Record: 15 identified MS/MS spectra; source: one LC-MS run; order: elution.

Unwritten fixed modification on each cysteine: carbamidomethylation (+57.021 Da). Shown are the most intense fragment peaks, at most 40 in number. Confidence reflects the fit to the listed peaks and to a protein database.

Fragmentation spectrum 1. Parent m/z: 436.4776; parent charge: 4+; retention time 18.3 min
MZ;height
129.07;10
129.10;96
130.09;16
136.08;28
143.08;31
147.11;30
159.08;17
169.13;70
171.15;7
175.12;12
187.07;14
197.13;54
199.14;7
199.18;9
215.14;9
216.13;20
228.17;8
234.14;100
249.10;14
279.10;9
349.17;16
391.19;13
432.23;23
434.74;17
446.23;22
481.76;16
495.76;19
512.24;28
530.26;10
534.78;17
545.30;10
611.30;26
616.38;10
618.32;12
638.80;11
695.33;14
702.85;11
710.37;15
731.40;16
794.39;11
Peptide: AAPVKWDQHVVYDSK (confident)
Elemental formula: C80H119N21O23
Precursor mass error: +1.4 ppm
Intensity explained: 49%
Peak assignments: 147.11: y1; 234.14: y2; 349.17: y3; 512.24: y4; 611.30: y5; 710.37: y6; 638.80: y10^2; 702.85: y11^2; 143.08: b2; 129.10: y1-H2O; 130.09: y1-NH3; 216.13: y2-H2O; 136.08: immonium Y

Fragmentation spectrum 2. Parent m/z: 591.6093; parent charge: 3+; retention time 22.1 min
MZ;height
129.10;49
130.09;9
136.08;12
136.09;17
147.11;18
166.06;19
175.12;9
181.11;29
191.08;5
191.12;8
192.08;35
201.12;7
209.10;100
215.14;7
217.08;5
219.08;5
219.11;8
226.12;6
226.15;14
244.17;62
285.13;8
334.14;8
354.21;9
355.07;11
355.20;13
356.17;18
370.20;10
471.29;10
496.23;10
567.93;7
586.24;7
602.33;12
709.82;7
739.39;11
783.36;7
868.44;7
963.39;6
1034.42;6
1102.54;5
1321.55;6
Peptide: AHFADESFEHMVQPK (confident)
Elemental formula: C79H113N21O24S
Precursor mass error: +4.1 ppm
Intensity explained: 74%
Peak assignments: 147.11: y1; 244.17: y2; 471.29: y4; 602.33: y5; 739.39: y6; 370.20: y6^2; 868.44: y7; 1102.54: y9; 567.93: y14^3; 209.10: b2; 356.17: b3; 1034.42: b9; 586.24: b10^2; 129.10: y1-H2O; 130.09: y1-NH3; 226.15: y2-H2O; 354.21: y3-H2O; 355.20: y3-NH3; 181.11: a2; 191.12: FA-CO internal; 217.08: ES internal; 219.11: FA internal; 226.12: QP internal; 285.13: HF internal; 334.14: FAD internal; 496.23: HMVQ internal

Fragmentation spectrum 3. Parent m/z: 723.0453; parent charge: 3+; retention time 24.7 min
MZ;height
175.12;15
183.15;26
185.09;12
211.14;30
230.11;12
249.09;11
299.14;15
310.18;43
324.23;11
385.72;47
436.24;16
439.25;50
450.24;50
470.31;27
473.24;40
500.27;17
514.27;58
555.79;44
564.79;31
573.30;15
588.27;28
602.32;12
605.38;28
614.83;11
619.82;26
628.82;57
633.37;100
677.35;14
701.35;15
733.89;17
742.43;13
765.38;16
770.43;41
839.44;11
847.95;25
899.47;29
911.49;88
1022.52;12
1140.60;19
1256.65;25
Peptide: RLTVYHEQTQPLIDYYK (confident)
Elemental formula: C100H151N25O29
Precursor mass error: +1.4 ppm
Intensity explained: 90%
Peak assignments: 310.18: y2; 473.24: y3; 588.27: y4; 701.35: y5; 911.49: y7; 1140.60: y9; 470.31: b4; 633.37: b5; 770.43: b6; 385.72: b6^2; 899.47: b7; 450.24: b7^2; 514.27: b8^2; 564.79: b9^2; 1256.65: b10; 628.82: b10^2; 677.35: b11^2; 733.89: b12^2; 847.95: b14^2; 1022.52: y8-NH3; 555.79: b9-H2O^2; 619.82: b10-H2O^2; 839.44: b14-NH3^2; 605.38: a5; 742.43: a6; 183.15: PL-CO internal; 211.14: PL internal; 230.11: QT internal; 324.23: PLI internal; 439.25: PLID internal; 602.32: PLIDY internal; 765.38: PLIDYY internal

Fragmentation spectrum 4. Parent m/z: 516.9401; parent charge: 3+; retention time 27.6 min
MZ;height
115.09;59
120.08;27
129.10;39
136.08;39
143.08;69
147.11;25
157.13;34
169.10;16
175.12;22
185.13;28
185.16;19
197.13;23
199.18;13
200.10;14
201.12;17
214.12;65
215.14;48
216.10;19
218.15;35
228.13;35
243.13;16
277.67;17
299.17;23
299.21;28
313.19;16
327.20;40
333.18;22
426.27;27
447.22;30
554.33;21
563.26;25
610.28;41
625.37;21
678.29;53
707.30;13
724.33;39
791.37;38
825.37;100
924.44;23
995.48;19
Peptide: AAAIVQAVTNYNDAK (confident)
Elemental formula: C67H109N19O23
Precursor mass error: +2.6 ppm
Intensity explained: 74%
Peak assignments: 147.11: y1; 218.15: y2; 333.18: y3; 447.22: y4; 610.28: y5; 724.33: y6; 825.37: y7; 924.44: y8; 995.48: y9; 143.08: b2; 214.12: b3; 327.20: b4; 426.27: b5; 554.33: b6; 625.37: b7; 129.10: y1-H2O; 201.12: y2-NH3; 707.30: y6-NH3; 115.09: a2; 299.21: a4; 157.13: AI-CO internal; 185.13: AI internal; 200.10: QA internal; 216.10: TN internal; 228.13: VQ internal; 299.17: VQA internal; 136.08: immonium Y

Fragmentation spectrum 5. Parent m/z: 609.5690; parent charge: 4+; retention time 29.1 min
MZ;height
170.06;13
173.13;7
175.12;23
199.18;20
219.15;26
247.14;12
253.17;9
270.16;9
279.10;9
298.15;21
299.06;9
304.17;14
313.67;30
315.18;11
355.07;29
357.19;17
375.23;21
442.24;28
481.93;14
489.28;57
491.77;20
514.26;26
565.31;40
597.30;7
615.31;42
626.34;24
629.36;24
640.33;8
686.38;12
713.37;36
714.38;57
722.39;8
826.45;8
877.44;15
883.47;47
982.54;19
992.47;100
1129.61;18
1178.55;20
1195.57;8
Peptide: LREDTVYDWKFVGLSHNTVR (confident)
Elemental formula: C110H167N31O32
Precursor mass error: +3.1 ppm
Intensity explained: 86%
Peak assignments: 175.12: y1; 375.23: y3; 489.28: y4; 626.34: y5; 313.67: y5^2; 713.37: y6; 357.19: y6^2; 826.45: y7; 883.47: y8; 442.24: y8^2; 982.54: y9; 491.77: y9^2; 1129.61: y10; 565.31: y10^2; 629.36: y11^2; 722.39: y12^2; 481.93: y12^3; 514.26: b4; 615.31: b5; 714.38: b6; 877.44: b7; 992.47: b8; 1178.55: b9; 253.17: b2-NH3; 597.30: b5-H2O; 686.38: a6; 219.15: FV-CO internal; 247.14: FV internal; 279.10: YD internal; 304.17: FVG internal; 315.18: WK internal

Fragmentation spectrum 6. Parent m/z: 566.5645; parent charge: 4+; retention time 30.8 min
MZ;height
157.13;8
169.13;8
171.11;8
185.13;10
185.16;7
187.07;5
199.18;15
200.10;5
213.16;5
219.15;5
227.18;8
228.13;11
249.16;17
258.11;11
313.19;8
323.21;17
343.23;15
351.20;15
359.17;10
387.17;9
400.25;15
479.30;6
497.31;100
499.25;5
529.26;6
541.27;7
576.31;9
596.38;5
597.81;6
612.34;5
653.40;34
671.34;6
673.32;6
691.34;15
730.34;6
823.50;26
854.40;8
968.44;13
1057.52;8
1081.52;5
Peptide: LAQEGISKDDVQGVGIGVPGPVK (confident)
Elemental formula: C99H167N27O33
Precursor mass error: +3.1 ppm
Intensity explained: 66%
Peak assignments: 343.23: y3; 400.25: y4; 497.31: y5; 249.16: y5^2; 596.38: y6; 653.40: y7; 823.50: y9; 185.13: b2; 313.19: b3; 499.25: b5; 612.34: b6; 1057.52: b10; 529.26: b10^2; 671.34: b13^2; 157.13: a2; 171.11: GI internal; 187.07: EG internal; 200.10: AQ internal; 228.13: VQ internal; 258.11: QE internal; 351.20: VPGP internal

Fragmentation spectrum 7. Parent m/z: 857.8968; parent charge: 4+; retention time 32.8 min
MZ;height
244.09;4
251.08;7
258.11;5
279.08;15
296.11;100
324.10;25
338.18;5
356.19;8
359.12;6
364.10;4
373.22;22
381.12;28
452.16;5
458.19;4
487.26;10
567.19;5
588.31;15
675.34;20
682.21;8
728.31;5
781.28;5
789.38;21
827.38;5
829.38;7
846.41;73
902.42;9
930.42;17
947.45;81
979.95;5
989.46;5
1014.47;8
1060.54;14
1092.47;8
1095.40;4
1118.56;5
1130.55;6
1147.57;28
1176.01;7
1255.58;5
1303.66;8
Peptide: CYGADDVQEGVAIMHHENVGVSITGNSTNPTR (confident)
Elemental formula: C141H222N44O52S2
Precursor mass error: +1.7 ppm
Intensity explained: 87%
Peak assignments: 373.22: y3; 487.26: y4; 588.31: y5; 675.34: y6; 789.38: y7; 846.41: y8; 947.45: y9; 1060.54: y10; 1147.57: y11; 1303.66: y13; 324.10: b2; 381.12: b3; 452.16: b4; 567.19: b5; 682.21: b6; 781.28: b7; 1095.40: b10; 728.31: b20^3; 356.19: y3-NH3; 829.38: y8-NH3; 930.42: y9-NH3; 1130.55: y11-NH3; 1176.01: b22-H2O^2; 296.11: a2; 244.09: EN internal; 258.11: QE internal; 359.12: GADD internal; 458.19: DDVQ internal

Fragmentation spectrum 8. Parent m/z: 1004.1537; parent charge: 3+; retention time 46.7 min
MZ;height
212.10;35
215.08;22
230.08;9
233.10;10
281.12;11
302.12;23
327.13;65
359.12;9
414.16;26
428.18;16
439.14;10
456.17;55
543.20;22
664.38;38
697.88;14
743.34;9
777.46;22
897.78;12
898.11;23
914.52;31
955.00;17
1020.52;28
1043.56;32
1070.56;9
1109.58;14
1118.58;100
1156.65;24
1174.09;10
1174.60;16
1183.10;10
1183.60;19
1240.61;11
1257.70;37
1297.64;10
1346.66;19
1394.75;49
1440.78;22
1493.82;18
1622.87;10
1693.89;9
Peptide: MTSPNDEPVMNTAEVHTIEHLGATFLR (confident)
Elemental formula: C129H204N36O43S2
Precursor mass error: +2.3 ppm
Intensity explained: 87%
Peak assignments: 664.38: y6; 777.46: y7; 914.52: y8; 1043.56: y9; 1156.65: y10; 1257.70: y11; 1394.75: y12; 697.88: y12^2; 1493.82: y13; 1622.87: y14; 1693.89: y15; 955.00: y17^2; 1020.52: y18^2; 1118.58: y20^2; 1183.10: y21^2; 1240.61: y22^2; 1297.64: y23^2; 897.78: y24^3; 233.10: b2; 1109.58: y20-H2O^2; 1174.09: y21-H2O^2; 1174.60: y21-NH3^2; 215.08: b2-H2O; 302.12: b3-H2O; 212.10: PN internal; 230.08: ND internal; 327.13: PND internal; 359.12: NDE internal; 414.16: SPND internal; 456.17: PNDE internal; 898.11: y24^3+i; 1183.60: y21^2+i

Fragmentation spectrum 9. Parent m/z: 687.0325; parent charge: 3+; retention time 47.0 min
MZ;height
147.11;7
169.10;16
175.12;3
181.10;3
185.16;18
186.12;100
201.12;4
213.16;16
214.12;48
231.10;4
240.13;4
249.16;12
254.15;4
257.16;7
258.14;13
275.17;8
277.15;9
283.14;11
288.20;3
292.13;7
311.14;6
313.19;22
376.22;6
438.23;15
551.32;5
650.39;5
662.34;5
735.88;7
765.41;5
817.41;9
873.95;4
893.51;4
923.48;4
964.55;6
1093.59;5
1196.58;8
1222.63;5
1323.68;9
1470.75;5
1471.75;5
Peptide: NVVIYFTEEAKDVIYQK (confident)
Elemental formula: C96H147N21O29
Precursor mass error: +4.0 ppm
Intensity explained: 90%
Peak assignments: 147.11: y1; 275.17: y2; 438.23: y3; 551.32: y4; 650.39: y5; 765.41: y6; 893.51: y7; 964.55: y8; 1093.59: y9; 1222.63: y10; 1323.68: y11; 662.34: y11^2; 1470.75: y12; 735.88: y12^2; 817.41: y13^2; 873.95: y14^2; 923.48: y15^2; 214.12: b2; 313.19: b3; 257.16: y2-H2O; 258.14: y2-NH3; 186.12: a2; 185.16: VI-CO internal; 213.16: VI internal; 231.10: TE internal; 249.16: IY-CO internal; 277.15: IY internal; 283.14: YF-CO internal; 292.13: YQ internal; 311.14: YF internal; 376.22: VIY internal; 1471.75: y12+i

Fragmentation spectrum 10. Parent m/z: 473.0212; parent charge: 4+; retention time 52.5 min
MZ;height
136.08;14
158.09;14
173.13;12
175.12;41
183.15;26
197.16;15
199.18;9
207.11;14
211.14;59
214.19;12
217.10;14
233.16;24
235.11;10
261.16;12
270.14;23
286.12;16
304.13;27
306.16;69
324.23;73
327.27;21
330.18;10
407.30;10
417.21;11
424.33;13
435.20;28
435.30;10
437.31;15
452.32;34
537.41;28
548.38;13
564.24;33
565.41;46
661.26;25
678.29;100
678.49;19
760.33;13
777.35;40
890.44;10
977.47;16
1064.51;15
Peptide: KIPLIIFSSLVNEEMR (confident)
Elemental formula: C86H145N21O24S
Precursor mass error: +3.4 ppm
Intensity explained: 83%
Peak assignments: 175.12: y1; 306.16: y2; 435.20: y3; 564.24: y4; 678.29: y5; 777.35: y6; 890.44: y7; 977.47: y8; 1064.51: y9; 452.32: b4; 565.41: b5; 678.49: b6; 158.09: y1-NH3; 661.26: y5-NH3; 760.33: y6-NH3; 435.30: b4-NH3; 548.38: b5-NH3; 214.19: a2; 424.33: a4; 537.41: a5; 183.15: IP-CO internal; 207.11: FS-CO internal; 211.14: IP internal; 217.10: FS-H2O internal; 233.16: IF-CO internal; 235.11: FS internal; 261.16: IF internal; 324.23: IPL internal; 437.31: IPLI internal

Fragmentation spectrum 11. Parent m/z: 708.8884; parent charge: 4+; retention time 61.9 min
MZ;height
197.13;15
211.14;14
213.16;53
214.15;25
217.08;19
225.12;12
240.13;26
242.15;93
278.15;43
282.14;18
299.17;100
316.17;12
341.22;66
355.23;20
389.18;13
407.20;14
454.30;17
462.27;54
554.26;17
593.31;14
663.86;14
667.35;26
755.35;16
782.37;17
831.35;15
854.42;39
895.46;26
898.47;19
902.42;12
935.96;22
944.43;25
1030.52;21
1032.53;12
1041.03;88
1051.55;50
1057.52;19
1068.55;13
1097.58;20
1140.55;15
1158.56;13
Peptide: NAIVLQLPIGKEDDFKGVIDLFEMK (confident)
Elemental formula: C130H210N30O38S
Precursor mass error: +3.6 ppm
Intensity explained: 68%
Peak assignments: 278.15: y2; 407.20: y3; 554.26: y4; 667.35: y5; 782.37: y6; 895.46: y7; 1051.55: y9; 663.86: y11^2; 935.96: y16^2; 1041.03: y18^2; 1097.58: y19^2; 299.17: b3; 389.18: y3-H2O; 1032.53: y18-NH3^2; 282.14: b3-NH3; 211.14: LP internal; 213.16: IV internal; 214.15: LQ-CO internal; 242.15: LQ internal; 341.22: VLQ internal; 355.23: LQL internal; 454.30: IVLQ internal
Probable second peptide in the scan: TDEEARELLTLFNMPFAK (3+), giving 217.08: b2; 462.27: y4; 593.31: y5; 831.35: b7; 854.42: y7; 944.43: b8; 1057.52: b9; 1068.55: y9; 1158.56: b10

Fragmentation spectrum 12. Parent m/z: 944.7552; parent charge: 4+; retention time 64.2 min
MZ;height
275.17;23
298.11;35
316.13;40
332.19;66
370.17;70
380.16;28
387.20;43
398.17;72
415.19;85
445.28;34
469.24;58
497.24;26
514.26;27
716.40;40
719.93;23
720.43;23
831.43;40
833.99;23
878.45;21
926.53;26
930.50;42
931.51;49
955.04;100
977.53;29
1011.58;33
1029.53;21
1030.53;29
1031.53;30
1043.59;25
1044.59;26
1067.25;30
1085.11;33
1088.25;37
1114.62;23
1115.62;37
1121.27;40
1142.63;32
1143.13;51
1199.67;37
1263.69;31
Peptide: GGSNVVGYLM(+15.99)QKEIDFLGNAVENPVRPFVAILGGAK (probable)
Elemental formula: C170H271N45O50S
Precursor mass error: +4.0 ppm
Intensity explained: 59%
Peak assignments: 275.17: y3; 332.19: y4; 445.28: y5; 719.93: y14^2; 833.99: y16^2; 926.53: y18^2; 955.04: y19^2; 1011.58: y20^2; 1085.11: y21^2; 1142.63: y22^2; 1263.69: y24^2; 1088.25: y30^3; 1121.27: y31^3; 316.13: b4; 415.19: b5; 514.26: b6; 298.11: b4-H2O; 398.17: b5-NH3; 497.24: b6-NH3; 387.20: a5; 720.43: y14^2+i; 1143.13: y22^2+i

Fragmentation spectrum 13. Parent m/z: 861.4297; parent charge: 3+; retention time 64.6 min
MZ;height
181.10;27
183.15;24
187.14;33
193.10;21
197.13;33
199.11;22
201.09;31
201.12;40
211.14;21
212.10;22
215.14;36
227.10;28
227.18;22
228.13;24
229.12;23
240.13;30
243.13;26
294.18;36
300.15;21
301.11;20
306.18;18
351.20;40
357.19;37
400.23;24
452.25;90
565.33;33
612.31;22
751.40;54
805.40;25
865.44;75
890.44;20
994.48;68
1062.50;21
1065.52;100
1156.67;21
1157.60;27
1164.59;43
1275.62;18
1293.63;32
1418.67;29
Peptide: LGWPTLFCNSLEVAENGEITGFK (confident)
Elemental formula: C117H176N28O36S
Precursor mass error: +5.8 ppm
Intensity explained: 72%
Peak assignments: 294.18: y2; 351.20: y3; 452.25: y4; 565.33: y5; 751.40: y7; 865.44: y8; 994.48: y9; 1065.52: y10; 1164.59: y11; 1293.63: y12; 357.19: b3; 1418.67: b12; 1275.62: y12-H2O; 181.10: PT-H2O internal; 187.14: TL-CO internal; 197.13: TL-H2O internal; 199.11: PT internal; 201.09: AE internal; 201.12: SL internal; 215.14: TL internal; 229.12: EV internal; 243.13: LE internal; 300.15: EVA internal; 301.11: ENG internal

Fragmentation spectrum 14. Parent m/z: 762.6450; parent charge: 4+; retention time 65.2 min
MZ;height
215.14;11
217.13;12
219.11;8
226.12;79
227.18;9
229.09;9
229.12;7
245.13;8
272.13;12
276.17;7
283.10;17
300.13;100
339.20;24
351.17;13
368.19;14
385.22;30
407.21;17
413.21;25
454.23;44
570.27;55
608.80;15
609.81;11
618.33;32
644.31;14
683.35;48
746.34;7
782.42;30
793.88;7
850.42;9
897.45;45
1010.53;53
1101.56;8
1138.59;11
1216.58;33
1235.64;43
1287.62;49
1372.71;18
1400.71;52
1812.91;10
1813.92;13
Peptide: ANNIPFTEVERLEDAIPQLDVLYMTR (probable)
Elemental formula: C135H215N35O43S
Precursor mass error: +2.5 ppm
Intensity explained: 74%
Peak assignments: 276.17: y2; 407.21: y3; 570.27: y4; 683.35: y5; 782.42: y6; 897.45: y7; 1010.53: y8; 1138.59: y9; 1235.64: y10; 618.33: y10^2; 300.13: b3; 413.21: b4; 850.42: b15^2; 1812.91: b16; 609.81: y10-NH3^2; 283.10: b3-NH3; 272.13: a3; 385.22: a4; 217.13: PF-CO internal; 226.12: PQ internal; 229.09: NN internal; 229.12: EV internal; 245.13: PF internal; 339.20: IPQ internal; 454.23: PQLD internal; 1813.92: b16+i

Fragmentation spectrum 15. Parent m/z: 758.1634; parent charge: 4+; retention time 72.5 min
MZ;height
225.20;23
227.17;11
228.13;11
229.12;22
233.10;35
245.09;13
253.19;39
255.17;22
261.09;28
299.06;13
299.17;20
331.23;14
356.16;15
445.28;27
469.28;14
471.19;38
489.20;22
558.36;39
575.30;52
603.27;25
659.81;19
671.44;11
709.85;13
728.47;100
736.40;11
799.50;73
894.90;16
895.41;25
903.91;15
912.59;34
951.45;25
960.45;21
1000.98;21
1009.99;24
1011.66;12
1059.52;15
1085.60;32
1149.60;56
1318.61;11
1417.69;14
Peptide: EMLDIPVFHDDQHGTAIVVLAGIINALK (probable)
Elemental formula: C137H221N35O40S
Precursor mass error: +6.2 ppm
Intensity explained: 65%
Peak assignments: 331.23: y3; 445.28: y4; 558.36: y5; 671.44: y6; 728.47: y7; 799.50: y8; 912.59: y9; 1011.66: y10; 261.09: b2; 489.20: b4; 903.91: b16^2; 960.45: b17^2; 1009.99: b18^2; 1059.52: b19^2; 356.16: b3-H2O; 471.19: b4-H2O; 894.90: b16-H2O^2; 951.45: b17-H2O^2; 1000.98: b18-H2O^2; 233.10: a2; 227.17: II internal; 228.13: IN internal; 229.12: LD internal; 299.17: INA internal; 895.41: b16-H2O^2+i

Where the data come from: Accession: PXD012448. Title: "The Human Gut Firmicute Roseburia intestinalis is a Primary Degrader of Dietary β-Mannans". The sample comes from Roseburia intestinalis L1-82. Conditions of this sample: strain: L1-82; genome: PRJNA30005; medium: YCFA with 0.5% glucose; time: mid-exponential phase. Proteins were cut into peptides with trypsin. How were the spectra acquired? On Q Exactive, using HCD.